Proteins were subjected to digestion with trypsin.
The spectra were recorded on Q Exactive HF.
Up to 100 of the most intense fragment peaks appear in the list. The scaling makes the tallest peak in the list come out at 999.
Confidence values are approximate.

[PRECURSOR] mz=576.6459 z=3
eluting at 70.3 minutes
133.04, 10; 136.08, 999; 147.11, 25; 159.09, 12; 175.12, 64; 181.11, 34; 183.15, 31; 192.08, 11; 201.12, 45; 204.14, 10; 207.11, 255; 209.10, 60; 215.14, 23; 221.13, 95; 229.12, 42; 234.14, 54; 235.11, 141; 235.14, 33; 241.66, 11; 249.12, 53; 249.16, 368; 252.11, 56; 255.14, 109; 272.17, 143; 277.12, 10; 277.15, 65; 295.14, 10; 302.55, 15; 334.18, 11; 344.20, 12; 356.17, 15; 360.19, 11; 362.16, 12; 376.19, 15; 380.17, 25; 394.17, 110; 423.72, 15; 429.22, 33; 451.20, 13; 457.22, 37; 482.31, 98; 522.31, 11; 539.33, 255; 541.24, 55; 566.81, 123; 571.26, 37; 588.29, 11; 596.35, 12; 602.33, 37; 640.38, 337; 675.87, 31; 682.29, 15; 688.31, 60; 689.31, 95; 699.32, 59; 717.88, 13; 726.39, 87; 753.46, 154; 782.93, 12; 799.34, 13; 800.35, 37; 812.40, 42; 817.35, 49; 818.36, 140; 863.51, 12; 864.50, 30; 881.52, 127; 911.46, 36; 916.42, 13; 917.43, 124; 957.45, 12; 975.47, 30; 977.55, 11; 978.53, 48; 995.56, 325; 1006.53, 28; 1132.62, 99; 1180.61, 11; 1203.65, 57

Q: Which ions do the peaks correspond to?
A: 175.12 [y1], 272.17 [y2], 482.31 [y4], 241.66 [y4^2], 539.33 [y5], 640.38 [y6], 753.46 [y7], 881.52 [y8], 995.56 [y9], 1132.62 [y10], 566.81 [y10^2], 1203.65 [y11], 602.33 [y11^2], 675.87 [y12^2], 726.39 [y13^2], 782.93 [y14^2], 277.15 [b2], 975.47 [b8], 255.14 [y2-17], 522.31 [y5-17], 863.51 [y8-18], 864.50 [y8-17], 977.55 [y9-18], 978.53 [y9-17], 717.88 [y13-17^2], 360.19 [b3-18], 957.45 [b8-18], 249.16 [a2], 181.11 [internal AH-28], 209.10 [internal AH], 215.14 [internal LT], 221.13 [internal TF-28], 249.12 [internal TF], 252.11 [internal HN], 356.17 [internal FAH], 380.17 [internal HNQ], 451.20 [internal AHNQ], 457.22 [internal TFAH], 136.08 [Imm-Y]

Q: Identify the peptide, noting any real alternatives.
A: YLTFAHNQLTGPIPR
Confidence: 99%
Next best: n/a
Another precursor seems to contribute: AYVEFFC(+57.02)SK (2+), giving 147.11 [y1], 234.14 [y2], 235.11 [b2], 334.18 [b3], 394.17 [y3], 541.24 [y4], 688.31 [y5], 817.35 [y6], 916.42 [y7]